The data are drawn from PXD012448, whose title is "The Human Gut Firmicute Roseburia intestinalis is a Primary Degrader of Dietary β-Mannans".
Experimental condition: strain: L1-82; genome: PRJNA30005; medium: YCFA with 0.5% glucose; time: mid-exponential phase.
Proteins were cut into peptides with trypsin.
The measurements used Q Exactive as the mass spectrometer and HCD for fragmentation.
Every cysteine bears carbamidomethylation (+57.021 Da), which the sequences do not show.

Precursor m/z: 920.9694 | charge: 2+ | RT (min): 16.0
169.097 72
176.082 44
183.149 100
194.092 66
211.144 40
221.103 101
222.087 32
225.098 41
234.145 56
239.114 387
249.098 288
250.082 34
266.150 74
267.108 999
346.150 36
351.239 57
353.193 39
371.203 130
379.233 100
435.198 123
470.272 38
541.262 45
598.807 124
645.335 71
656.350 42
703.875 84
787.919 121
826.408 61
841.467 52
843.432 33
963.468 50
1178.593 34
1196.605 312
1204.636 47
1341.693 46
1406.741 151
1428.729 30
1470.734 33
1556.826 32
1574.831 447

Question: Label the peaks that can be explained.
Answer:
mz,ion
234.145,y2
371.203,y3
470.272,y4
656.350,y5
841.467,y7
1196.605,y10
598.807,y10 2+
1406.741,y12
703.875,y12 2+
1574.831,y14
787.919,y14 2+
267.108,b2
435.198,b4
645.335,b6
1470.734,b13
353.193,y3-H2O
1178.593,y10-H2O
1556.826,y14-H2O
843.432,y15-H2O 2+
249.098,b2-H2O
346.150,b3-H2O
239.114,a2
169.097,internal PA
183.149,internal PI-CO
211.144,internal PI
225.098,internal HS
266.150,internal PAP
379.233,internal PAPI
541.262,internal PEEGK

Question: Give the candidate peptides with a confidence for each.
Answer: HEPAPIPEEGKWVHSK, 99%

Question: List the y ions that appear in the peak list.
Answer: y2, y3, y4, y5, y7, y10, y12 and y14.

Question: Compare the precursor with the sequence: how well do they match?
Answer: The calculated m/z is 920.9707, so the error is -1.4 ppm.